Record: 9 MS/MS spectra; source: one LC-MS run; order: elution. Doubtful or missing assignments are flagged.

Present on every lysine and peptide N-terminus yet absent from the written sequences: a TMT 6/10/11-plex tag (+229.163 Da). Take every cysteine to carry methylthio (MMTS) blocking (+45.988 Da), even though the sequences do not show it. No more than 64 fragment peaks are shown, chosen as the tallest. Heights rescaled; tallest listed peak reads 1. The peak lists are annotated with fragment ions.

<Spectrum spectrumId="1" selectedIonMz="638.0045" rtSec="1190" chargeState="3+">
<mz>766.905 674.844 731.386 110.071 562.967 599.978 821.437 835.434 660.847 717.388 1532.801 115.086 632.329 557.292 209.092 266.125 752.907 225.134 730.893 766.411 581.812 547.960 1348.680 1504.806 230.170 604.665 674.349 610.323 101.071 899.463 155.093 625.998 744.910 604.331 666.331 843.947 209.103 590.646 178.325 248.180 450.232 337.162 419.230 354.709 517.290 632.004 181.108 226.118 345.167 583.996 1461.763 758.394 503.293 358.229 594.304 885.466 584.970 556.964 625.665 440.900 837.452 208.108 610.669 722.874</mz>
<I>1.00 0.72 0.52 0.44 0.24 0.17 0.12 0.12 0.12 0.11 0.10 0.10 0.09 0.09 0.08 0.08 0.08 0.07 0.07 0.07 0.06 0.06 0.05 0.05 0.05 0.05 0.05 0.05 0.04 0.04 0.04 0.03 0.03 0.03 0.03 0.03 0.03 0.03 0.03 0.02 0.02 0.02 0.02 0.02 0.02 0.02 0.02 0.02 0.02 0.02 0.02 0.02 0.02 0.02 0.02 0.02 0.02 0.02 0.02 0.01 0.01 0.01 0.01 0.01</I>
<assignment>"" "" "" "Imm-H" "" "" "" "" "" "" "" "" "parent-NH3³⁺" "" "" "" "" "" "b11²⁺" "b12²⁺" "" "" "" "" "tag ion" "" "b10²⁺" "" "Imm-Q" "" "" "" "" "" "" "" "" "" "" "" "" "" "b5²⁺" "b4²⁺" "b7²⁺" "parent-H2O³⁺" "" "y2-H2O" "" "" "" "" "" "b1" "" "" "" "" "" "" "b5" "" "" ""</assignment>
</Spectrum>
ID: QGHREPVQGEIAHQP (leaning)

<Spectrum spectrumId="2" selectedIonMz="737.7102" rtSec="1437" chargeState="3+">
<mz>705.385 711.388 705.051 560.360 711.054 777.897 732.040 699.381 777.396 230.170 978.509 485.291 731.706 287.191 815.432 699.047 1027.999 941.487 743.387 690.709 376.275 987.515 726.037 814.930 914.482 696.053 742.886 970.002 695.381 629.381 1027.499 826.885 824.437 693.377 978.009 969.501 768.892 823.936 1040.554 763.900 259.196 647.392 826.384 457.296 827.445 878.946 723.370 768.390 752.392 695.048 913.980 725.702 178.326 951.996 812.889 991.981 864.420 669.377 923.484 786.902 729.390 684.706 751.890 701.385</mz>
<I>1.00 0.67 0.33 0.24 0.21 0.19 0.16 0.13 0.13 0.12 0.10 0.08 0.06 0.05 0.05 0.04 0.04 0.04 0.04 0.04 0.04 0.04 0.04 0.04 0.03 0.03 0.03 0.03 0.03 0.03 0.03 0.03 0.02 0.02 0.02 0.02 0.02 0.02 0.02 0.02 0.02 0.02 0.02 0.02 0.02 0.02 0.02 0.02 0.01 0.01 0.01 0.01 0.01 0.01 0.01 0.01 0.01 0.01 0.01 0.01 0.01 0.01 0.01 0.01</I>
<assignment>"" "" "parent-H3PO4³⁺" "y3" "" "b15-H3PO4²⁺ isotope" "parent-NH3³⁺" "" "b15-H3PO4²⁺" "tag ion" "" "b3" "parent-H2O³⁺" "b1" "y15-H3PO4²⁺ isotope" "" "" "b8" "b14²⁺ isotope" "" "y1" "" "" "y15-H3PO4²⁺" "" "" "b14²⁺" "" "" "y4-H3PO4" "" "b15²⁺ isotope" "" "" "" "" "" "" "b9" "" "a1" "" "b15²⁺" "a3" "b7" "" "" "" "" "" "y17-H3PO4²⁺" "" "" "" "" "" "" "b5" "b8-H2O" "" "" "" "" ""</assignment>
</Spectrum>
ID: GPTPSGTNVGSSGRS(ph)PSK (leaning); GPTPSGTNVGSS(ph)GRSPSK (doubtful); GPTPSGTNVGS(ph)SGRSPSK (doubtful)

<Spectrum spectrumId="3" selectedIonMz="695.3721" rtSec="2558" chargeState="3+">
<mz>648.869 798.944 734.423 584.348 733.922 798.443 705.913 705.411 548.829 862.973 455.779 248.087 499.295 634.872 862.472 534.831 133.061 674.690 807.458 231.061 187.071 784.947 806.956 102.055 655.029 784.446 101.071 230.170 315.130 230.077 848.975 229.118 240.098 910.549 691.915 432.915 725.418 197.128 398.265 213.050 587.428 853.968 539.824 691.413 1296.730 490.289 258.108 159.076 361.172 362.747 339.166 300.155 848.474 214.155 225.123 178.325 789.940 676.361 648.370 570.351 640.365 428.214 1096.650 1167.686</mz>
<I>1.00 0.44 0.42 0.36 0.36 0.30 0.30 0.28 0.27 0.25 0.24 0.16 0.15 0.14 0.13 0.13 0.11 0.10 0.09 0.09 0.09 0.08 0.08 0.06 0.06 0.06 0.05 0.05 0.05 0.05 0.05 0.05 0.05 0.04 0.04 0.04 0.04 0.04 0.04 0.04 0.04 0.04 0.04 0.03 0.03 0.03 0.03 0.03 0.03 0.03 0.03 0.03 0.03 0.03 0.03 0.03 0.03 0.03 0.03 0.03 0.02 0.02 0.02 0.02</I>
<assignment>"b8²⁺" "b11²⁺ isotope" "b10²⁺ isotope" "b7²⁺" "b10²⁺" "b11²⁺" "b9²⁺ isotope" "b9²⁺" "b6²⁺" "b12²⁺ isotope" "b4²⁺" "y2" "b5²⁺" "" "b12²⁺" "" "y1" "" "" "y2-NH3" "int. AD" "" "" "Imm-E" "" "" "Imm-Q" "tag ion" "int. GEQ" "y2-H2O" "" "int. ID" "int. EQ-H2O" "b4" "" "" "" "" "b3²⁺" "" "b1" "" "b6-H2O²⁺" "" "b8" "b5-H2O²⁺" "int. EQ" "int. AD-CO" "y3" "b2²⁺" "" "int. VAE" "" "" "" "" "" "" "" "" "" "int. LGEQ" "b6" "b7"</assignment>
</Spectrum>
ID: KHADSVAELGEQIDN (confident)
Elemental formula: C83[13C]8H148N22[15N]2O31
Monoisotopic mass: 2083.0951 Da
Specificity: one end was not made by the enzyme

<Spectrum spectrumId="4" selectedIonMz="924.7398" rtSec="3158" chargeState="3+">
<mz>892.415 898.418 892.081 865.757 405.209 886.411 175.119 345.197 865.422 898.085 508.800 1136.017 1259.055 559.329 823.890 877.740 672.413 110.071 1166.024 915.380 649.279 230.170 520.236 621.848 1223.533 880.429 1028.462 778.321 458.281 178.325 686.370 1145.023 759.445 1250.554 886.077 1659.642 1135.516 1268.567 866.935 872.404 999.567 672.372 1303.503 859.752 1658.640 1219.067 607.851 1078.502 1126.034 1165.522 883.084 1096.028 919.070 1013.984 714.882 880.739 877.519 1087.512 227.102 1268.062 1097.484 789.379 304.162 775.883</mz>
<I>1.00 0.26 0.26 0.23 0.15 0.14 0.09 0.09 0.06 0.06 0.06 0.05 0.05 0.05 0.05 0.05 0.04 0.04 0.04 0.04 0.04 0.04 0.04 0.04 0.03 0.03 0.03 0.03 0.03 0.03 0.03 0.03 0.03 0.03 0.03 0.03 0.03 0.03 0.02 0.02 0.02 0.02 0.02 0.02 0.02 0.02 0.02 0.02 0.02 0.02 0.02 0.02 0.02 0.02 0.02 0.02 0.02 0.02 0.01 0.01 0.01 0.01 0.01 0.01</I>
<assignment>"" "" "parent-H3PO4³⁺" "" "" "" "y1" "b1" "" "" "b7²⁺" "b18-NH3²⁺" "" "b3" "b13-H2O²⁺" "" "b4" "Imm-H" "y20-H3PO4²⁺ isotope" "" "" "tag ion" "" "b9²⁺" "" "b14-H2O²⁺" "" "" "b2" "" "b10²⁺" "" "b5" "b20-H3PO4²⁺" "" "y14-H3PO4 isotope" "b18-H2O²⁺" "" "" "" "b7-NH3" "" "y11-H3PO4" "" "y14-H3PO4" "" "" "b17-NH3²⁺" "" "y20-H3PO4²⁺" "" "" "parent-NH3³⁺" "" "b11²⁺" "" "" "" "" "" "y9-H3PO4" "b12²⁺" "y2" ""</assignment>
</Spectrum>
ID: DLTLSTRPEEGCSLHEEDT(ph)Q(deam)R (fairly confident)
Elemental formula: C106[13C]4H180N30[15N]O46PS2
Monoisotopic mass: 2771.1982 Da

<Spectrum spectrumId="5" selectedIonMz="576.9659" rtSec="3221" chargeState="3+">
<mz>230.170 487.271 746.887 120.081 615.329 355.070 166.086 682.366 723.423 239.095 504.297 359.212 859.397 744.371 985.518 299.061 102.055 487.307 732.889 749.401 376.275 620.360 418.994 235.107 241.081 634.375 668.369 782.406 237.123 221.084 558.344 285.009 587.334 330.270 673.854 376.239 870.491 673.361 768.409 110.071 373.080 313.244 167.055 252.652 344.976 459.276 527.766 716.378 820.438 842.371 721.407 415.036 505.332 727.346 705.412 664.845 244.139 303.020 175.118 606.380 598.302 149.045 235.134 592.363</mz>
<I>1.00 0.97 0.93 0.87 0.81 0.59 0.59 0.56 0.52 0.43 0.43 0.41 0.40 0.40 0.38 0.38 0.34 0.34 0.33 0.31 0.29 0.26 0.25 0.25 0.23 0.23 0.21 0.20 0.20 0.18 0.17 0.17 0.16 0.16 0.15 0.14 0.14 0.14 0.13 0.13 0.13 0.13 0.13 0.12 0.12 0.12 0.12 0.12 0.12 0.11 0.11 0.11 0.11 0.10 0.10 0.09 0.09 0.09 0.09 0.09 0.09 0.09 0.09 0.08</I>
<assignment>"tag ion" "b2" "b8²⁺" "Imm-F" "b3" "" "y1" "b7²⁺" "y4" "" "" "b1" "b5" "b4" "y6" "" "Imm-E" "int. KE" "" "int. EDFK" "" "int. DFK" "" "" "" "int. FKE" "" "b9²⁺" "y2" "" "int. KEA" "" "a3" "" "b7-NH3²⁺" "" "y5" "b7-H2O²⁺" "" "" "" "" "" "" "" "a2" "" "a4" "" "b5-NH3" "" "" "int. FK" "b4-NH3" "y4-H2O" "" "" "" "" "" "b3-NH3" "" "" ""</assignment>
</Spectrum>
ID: EQQEDFKEAF (confident)
Elemental formula: C72[13C]8H119N15[15N]2O25
Monoisotopic mass: 1727.8772 Da
Specificity: one end was not made by the enzyme

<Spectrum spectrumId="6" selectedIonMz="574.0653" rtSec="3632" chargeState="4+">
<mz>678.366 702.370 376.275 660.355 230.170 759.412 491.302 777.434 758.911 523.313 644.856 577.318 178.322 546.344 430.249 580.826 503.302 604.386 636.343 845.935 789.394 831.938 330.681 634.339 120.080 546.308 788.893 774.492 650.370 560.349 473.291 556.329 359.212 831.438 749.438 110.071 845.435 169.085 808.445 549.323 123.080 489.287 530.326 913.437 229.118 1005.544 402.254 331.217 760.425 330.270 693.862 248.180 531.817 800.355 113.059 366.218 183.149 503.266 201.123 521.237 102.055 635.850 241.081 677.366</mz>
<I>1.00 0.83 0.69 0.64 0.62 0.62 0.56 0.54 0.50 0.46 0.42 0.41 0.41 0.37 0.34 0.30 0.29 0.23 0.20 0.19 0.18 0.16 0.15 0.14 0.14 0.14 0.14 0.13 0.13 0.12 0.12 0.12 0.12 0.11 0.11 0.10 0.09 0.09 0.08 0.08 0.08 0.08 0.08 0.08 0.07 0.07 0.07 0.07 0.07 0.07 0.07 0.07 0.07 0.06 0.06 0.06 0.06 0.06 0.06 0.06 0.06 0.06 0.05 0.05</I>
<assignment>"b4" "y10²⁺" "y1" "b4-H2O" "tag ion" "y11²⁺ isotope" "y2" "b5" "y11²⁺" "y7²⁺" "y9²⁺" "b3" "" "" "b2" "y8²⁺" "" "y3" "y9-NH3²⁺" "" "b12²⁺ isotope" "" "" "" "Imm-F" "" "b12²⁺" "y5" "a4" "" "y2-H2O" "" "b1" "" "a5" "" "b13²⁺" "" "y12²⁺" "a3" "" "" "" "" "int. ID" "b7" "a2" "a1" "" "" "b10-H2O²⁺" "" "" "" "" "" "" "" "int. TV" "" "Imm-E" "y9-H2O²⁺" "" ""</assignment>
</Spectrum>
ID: EAFTVIDQN(deam)RDGIIDK (fairly confident)
Elemental formula: C95[13C]8H167N23[15N]2O33
Monoisotopic mass: 2292.2367 Da

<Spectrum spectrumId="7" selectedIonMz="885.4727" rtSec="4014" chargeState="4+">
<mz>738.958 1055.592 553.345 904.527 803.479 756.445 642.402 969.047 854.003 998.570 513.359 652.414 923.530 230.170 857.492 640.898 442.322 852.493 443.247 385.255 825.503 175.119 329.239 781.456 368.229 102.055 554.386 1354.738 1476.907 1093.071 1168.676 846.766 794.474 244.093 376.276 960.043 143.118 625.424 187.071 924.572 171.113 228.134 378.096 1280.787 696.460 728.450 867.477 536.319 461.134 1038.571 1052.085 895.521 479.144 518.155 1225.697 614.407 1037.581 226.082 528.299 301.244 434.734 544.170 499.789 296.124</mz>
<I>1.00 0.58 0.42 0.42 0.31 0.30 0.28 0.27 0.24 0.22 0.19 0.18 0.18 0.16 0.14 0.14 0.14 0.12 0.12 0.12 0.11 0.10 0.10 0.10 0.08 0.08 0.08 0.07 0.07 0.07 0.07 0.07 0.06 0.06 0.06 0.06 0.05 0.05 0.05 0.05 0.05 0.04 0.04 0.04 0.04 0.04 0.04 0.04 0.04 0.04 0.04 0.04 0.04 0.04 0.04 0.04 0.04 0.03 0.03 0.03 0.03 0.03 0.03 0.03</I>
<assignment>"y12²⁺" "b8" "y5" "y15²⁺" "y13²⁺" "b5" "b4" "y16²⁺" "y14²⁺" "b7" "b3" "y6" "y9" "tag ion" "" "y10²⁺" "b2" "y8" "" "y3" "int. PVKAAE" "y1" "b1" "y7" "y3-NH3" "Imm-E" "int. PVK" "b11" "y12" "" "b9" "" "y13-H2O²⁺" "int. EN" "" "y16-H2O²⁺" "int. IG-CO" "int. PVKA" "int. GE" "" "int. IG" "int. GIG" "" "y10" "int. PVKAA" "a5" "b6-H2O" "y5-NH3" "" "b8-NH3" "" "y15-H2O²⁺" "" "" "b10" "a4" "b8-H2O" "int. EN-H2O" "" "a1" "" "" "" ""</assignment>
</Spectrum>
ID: VLAENEIGIGEPCETTEPVKAAEVPAPIR at M+2 (confident)
Elemental formula: C149[13C]8H260N36[15N]2O49S2
Monoisotopic mass: 3535.8672 Da

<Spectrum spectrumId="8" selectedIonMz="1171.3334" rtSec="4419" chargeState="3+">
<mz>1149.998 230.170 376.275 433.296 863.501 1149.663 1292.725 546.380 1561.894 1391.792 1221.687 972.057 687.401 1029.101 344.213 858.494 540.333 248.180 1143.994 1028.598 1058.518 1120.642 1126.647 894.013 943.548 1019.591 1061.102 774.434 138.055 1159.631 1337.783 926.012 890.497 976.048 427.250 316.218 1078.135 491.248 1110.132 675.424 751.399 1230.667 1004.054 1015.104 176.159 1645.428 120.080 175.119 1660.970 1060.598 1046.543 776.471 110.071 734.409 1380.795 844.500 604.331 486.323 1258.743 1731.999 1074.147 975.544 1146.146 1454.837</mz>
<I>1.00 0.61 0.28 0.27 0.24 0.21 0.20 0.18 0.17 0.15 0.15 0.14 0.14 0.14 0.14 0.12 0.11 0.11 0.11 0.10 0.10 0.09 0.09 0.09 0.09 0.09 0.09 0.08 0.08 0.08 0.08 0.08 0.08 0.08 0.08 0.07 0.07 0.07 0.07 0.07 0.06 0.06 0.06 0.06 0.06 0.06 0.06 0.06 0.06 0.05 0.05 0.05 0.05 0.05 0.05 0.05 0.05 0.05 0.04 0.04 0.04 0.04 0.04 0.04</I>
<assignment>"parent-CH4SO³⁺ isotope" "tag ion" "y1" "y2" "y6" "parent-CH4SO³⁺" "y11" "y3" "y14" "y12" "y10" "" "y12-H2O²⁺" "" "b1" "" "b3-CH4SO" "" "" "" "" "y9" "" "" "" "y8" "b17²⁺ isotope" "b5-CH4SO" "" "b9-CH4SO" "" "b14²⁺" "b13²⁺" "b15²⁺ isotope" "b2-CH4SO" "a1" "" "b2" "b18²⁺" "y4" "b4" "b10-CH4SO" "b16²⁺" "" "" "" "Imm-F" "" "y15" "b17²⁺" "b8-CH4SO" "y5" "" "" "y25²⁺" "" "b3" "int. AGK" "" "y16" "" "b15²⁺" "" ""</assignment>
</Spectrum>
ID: NM(ox)LFSGTNIAAGKAVGIVATTGVSTEIGK at M+1 (confident)
Elemental formula: C146[13C]12H267N36[15N]3O47S
Monoisotopic mass: 3509.9736 Da

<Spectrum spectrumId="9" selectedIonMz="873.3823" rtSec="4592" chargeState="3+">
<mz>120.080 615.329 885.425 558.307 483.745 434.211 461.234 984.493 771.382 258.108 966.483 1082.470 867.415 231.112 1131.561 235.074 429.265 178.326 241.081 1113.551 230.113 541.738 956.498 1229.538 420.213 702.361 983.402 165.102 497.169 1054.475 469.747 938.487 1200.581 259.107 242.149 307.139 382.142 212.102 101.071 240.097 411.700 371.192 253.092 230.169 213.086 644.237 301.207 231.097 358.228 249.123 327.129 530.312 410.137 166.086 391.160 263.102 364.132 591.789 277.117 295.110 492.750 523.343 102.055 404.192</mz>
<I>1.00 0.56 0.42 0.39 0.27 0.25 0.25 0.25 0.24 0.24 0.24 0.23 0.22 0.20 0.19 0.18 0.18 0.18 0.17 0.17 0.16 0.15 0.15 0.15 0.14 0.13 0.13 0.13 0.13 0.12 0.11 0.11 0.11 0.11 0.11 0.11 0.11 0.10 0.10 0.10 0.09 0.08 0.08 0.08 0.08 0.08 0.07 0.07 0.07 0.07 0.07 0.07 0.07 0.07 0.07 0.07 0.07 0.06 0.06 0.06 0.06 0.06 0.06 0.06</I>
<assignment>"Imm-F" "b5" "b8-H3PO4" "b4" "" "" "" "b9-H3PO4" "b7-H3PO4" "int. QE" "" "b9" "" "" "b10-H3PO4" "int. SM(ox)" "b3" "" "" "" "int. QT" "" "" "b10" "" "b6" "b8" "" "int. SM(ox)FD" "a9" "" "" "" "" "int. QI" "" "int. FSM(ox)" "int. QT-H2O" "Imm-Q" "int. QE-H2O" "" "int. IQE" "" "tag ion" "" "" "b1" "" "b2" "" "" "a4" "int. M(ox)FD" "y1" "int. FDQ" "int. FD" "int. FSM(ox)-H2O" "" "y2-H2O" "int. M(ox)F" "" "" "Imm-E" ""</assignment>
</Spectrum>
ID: AGAEGSS(ph)NVFSM(ox)FDQTQIQEF (fairly confident)
Elemental formula: C107[13C]4H166N26[15N]O42PS
Monoisotopic mass: 2617.1247 Da
Specificity: one end was not made by the enzyme

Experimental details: Origin (species): Mus musculus. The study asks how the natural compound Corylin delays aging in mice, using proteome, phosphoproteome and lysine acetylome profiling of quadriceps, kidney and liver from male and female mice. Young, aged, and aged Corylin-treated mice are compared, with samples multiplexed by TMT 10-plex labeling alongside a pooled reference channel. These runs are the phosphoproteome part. Recorded for this sample: strain: C57BL/6J; material: quadriceps muscle; extract: TiO2 phosphopeptide enrichment (acetyl-lysine flow-through); sex: female; mixed groups: young, aged, aged + Corylin, pooled reference. The digesting enzyme was trypsin. Note that the instrument was Orbitrap Fusion Lumos.